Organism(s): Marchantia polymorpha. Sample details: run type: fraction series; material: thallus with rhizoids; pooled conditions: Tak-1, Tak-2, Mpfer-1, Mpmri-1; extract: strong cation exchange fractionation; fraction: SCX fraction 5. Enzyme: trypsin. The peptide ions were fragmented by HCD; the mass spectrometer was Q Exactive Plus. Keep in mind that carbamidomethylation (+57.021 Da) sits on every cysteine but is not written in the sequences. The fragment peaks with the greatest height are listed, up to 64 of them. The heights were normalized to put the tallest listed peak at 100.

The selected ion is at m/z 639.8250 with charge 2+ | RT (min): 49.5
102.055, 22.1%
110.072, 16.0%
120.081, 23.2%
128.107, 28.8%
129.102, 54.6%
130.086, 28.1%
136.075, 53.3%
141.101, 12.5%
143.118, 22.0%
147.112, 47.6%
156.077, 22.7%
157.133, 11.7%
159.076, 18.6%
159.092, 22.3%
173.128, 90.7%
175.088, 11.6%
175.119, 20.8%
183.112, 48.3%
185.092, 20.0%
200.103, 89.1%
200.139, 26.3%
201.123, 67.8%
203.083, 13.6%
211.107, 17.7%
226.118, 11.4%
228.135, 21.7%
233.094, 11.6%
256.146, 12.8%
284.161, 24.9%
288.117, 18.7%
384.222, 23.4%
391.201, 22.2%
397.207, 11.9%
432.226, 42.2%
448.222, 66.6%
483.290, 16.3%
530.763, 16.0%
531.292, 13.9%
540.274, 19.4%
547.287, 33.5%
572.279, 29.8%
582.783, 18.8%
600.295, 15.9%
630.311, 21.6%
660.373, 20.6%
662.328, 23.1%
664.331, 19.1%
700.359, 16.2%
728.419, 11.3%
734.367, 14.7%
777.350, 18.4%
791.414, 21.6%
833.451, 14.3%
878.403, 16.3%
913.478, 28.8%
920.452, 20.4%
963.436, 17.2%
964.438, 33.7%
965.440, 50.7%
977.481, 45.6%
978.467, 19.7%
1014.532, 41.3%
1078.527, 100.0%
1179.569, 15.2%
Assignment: VTTGEMIVGPM(+15.99)K 0.75; VTTGEMLVGPM(+15.99)K 0.20
The sequence fits with Ile and with Leu.
Peak identities for the leading candidate: 1078.53 -> y10, 173.13 -> a2, 201.12 -> b2, 448.22 -> y4, 129.10 -> y1-H2O, 183.11 -> b2-H2O, 147.11 -> y1, 977.48 -> y9, 1014.53 -> y10-CH4SO, 547.29 -> y5, 913.48 -> y9-CH4SO, 130.09 -> y1-NH3, 284.16 -> b3-H2O, 384.22 -> y4-CH4SO, 391.20 -> y3, 102.06 -> immonium E, 791.41 -> y7, 660.37 -> y6, 920.45 -> y8, 288.12 -> int(TGE), 483.29 -> y5-CH4SO, 530.76 -> y10-H2O^2, 1179.57 -> y11